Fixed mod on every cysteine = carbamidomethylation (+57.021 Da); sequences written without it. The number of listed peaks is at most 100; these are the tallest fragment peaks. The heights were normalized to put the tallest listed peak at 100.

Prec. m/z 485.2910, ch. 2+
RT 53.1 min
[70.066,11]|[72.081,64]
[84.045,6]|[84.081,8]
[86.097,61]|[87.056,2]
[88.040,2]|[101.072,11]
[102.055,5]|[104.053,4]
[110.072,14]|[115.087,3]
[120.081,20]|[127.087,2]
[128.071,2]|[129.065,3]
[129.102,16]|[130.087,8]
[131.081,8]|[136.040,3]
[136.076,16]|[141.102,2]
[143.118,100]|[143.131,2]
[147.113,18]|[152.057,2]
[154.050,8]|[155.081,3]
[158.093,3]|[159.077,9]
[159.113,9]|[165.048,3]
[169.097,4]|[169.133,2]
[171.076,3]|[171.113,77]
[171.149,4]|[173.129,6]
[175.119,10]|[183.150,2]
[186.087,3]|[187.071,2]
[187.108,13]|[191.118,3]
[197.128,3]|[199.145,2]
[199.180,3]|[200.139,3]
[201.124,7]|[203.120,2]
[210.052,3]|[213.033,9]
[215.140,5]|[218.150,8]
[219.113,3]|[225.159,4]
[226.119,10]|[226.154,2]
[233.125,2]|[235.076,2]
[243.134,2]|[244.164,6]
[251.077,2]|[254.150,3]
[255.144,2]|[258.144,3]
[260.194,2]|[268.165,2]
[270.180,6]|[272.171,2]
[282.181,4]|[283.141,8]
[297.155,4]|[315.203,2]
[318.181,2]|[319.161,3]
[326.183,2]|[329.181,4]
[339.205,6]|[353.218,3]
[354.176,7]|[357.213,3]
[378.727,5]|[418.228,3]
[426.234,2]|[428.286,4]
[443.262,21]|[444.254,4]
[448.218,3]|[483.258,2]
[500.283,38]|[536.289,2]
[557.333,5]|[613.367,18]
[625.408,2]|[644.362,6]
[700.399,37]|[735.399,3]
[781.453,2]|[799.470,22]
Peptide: AVVSLGPQAK [almost certain, 99%]
PTMs: none
Molecular formula: C43H76N12O13
Calculated mass: 968.5655 Da
Precursor mass error: +2.0 ppm
Explained intensity: 72%
Cleavages seen: 7 of 9
Organism: Caenorhabditis elegans
Precursor neutral mass: 968.567 Da
Peptide ends: one end was not made by the enzyme
Stretches of unproven order: A1-V2, P7-Q8
Assignments: 147.113 y1 | 218.150 y2 | 443.262 y4 | 500.283 y5 | 613.367 y6 | 700.399 y7 | 799.470 y8 | 171.113 b2 | 270.180 b3 | 357.213 b4 | 129.102 y1-H2O | 130.087 y1-NH3 | 200.139 y2-H2O | 201.124 y2-NH3 | 329.181 y3-NH3 | 426.234 y4-NH3 | 483.258 y5-NH3 | 781.453 y8-H2O | 339.205 b4-H2O | 735.399 b8-NH3 | 143.118 a2 | 127.087 int GP-CO | 155.081 int GP | 159.113 int VS-CO | 169.097 int VS-H2O | 171.149 int VV-CO | 187.108 int VS | 199.145 int VV | 226.119 int PQ | 258.144 int SLG | 268.165 int LGP | 283.141 int GPQ | 297.155 int PQA | 354.176 int GPQA | 70.066 immonium P | 72.081 immonium V | 84.045 immonium Q-NH3 | 84.081 immonium K-NH3 | 86.097 immonium L/I | 101.072 immonium Q

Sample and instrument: Species in the dataset: Caenorhabditis elegans and Homo sapiens. Proteolytic enzyme: trypsin. Mass spectrometer Q Exactive HF, fragmentation HCD.